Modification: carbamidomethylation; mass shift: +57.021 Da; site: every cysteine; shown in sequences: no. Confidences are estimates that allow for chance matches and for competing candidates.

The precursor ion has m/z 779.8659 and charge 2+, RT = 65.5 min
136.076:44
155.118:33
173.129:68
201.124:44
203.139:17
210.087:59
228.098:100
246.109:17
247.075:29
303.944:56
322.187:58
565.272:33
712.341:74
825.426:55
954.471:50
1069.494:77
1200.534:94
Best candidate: ASSIMDELFQDRF (near certain)
Modified residues: none | Chemical formula: C68H103N17O23S | Monoisotopic mass: 1557.7133 Da | Precursor error: +2.5 ppm | Protein: Clusterin (CLU, Q29482) | Residues: 182-194
What each peak is: {"228.098": "b3-H2O", "1200.534": "y9", "1069.494": "y8", "712.341": "y5", "173.129": "int. SI-CO", "322.187": "y2", "825.426": "y6", "954.471": "y7", "201.124": "int. SI", "565.272": "y4", "247.075": "int. MD", "246.109": "b3"}

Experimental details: Organism of origin: Equus caballus. Sample conditions: material: synovial fluid; health: osteochondrosis; extract: ProteoMiner low-abundance protein enrichment, on-bead tryptic digest. Protease: trypsin. MS/MS acquired on Q Exactive.